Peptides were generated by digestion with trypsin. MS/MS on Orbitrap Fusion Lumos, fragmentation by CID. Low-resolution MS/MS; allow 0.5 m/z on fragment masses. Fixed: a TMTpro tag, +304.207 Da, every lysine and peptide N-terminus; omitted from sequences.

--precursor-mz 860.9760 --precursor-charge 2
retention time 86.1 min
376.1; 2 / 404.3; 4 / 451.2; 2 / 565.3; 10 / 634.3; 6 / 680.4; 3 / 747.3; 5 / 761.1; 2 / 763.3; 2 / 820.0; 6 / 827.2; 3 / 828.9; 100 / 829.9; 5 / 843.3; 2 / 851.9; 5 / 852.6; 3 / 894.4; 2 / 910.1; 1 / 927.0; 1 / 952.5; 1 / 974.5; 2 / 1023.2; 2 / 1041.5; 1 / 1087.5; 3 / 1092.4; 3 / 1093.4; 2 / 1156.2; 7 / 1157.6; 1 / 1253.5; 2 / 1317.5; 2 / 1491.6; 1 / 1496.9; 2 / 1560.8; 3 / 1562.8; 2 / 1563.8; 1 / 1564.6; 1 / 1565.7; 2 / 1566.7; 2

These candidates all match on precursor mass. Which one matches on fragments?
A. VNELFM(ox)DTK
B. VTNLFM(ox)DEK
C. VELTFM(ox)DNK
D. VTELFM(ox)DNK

(D)

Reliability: firm
Interpreted peaks:
b1: 404.3
y1: 451.2
y2: 565.3
b3: 634.3
y3: 680.4
b4: 747.3
y4: 827.2
parent-H2O 2+: 851.9
b5: 894.4
y5: 974.5
b6: 1041.5
y6: 1087.5
b7: 1156.2
b8-NH3: 1253.5
y8: 1317.5